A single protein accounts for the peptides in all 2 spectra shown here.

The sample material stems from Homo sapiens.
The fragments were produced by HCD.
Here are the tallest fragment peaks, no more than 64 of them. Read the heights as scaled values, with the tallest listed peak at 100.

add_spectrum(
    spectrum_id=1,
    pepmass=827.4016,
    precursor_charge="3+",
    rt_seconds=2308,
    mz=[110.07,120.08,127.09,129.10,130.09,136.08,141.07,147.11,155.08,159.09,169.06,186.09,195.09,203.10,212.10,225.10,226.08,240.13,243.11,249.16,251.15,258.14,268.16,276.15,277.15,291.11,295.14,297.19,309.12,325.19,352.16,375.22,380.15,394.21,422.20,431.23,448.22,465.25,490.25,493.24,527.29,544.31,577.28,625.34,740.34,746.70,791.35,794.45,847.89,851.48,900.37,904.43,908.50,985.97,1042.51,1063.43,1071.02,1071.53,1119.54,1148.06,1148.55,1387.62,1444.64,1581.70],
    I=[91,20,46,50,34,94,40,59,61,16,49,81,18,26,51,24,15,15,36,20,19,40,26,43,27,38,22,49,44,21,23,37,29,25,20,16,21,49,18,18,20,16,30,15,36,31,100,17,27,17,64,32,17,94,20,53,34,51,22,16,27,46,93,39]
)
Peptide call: ANGPGLYLIHGPNLYC[+57.0215]YSDVEK
Confidence: very high, 99%
Close rivals: none
What each peak is:
147.11: y1
276.15: y2
375.22: y3
490.25: y4
577.28: y5
740.34: y6
900.37: y7
1063.43: y8
1387.62: y11
1444.64: y12
1581.70: y13
791.35: y13 2+
847.89: y14 2+
904.43: y15 2+
985.97: y16 2+
1042.51: y17 2+
1071.02: y18 2+
1119.54: y19 2+
746.70: y19 3+
1148.06: y20 2+
186.09: b2
243.11: b3
129.10: y1-H2O
130.09: y1-NH3
258.14: y2-H2O
169.06: b2-NH3
225.10: b3-H2O
226.08: b3-NH3
380.15: b5-NH3
493.24: b6-NH3
127.09: int GP-CO
155.08: int GP
195.09: int HG
212.10: int PN
249.16: int LY-CO
251.15: int IH
268.16: int PGL
277.15: int LY
325.19: int PNL
431.23: int PGLY
527.29: int YLIH
544.31: int PGLYL
110.07: immonium H
136.08: immonium Y
1071.53: y18 2+ isotope
1148.55: y20 2+ isotope

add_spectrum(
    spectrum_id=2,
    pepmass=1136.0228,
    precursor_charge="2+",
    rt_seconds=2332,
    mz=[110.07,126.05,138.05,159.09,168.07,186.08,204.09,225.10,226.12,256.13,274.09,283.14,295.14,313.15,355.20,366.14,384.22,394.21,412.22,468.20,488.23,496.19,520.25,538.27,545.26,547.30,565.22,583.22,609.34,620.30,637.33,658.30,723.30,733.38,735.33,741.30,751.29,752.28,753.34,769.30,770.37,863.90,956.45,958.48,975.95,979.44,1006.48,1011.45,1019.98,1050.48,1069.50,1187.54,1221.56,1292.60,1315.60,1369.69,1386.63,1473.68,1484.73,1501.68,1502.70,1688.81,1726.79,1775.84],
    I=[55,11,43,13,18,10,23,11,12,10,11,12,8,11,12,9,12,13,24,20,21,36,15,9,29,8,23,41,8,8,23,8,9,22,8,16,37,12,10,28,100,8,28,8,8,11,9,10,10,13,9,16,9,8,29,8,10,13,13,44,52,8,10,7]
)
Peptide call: DGWHSWPIAHQWPQGPSAVD
Confidence: very high, 99%
Close rivals: none
What each peak is:
488.23: y5
545.26: y6
770.37: y8
956.45: y9
1221.56: y11
1292.60: y12
1688.81: y15
1775.84: y16
496.19: b4
583.22: b5
769.30: b6
979.44: b8
1050.48: b9
1187.54: b10
1315.60: b11
658.30: b11 2+
1501.68: b12
1726.79: b14
863.90: b14 2+
1019.98: b18 2+
1069.50: b19 2+
753.34: y8-NH3
1484.73: y14-H2O
565.22: b5-H2O
751.29: b6-H2O
975.95: b17-NH3 2+
1011.45: b18-NH3 2+
468.20: a4
741.30: a6
1473.68: a12
225.10: int HS
226.12: int PQ
256.13: int PSA
283.14: int PQG
313.15: int GPSA
355.20: int PSAV
547.30: int PIAHQ
733.38: int PIAHQW
110.07: immonium H
159.09: immonium W

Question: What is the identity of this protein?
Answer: Hemopexin (HPX, P02790).

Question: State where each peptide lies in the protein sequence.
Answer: DGWHSWPIAHQWPQGPSAVD (290-309), ANGPGLYLIHGPNLYCYSDVEK (420-441).

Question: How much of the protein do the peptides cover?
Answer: Coverage: 42 of 462 residues, 9%.